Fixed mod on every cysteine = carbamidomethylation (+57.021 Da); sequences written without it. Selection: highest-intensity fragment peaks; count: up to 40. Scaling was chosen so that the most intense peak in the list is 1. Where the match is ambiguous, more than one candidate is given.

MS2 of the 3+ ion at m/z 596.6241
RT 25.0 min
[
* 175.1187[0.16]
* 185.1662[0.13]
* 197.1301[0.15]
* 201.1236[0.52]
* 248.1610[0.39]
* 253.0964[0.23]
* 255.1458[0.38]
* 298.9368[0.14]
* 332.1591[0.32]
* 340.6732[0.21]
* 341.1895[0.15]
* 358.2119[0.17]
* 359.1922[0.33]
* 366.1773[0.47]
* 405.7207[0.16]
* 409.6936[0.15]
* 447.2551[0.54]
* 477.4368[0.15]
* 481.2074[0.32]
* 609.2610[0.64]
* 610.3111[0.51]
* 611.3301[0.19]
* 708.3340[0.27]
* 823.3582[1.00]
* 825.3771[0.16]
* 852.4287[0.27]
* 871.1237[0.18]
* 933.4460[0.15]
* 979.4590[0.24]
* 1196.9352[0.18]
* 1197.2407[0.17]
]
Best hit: DIHDQVDINQYAQTK
Confidence in the match: confident
Other candidates: -
PTMs: none
Calculated mass: 1786.8486 Da
Cleavages seen: 9 of 14
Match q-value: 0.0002
Order taken from the database: D1-H3, N9-Q10, A12-Q13, T14-K15
Peak assignments:
b_7 823.3582
b_5 609.2610
y_4 447.2551
a_2 201.1236
y_5 610.3111
b_3 366.1773
y_2 248.1610
y_3-NH3 359.1922
b_4 481.2074
b_6 708.3340
y_7 852.4287
y_3-H2O 358.2119

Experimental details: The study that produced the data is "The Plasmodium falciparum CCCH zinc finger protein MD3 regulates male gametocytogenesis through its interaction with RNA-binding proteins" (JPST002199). The digesting enzyme was trypsin. The method of fragmentation was HCD.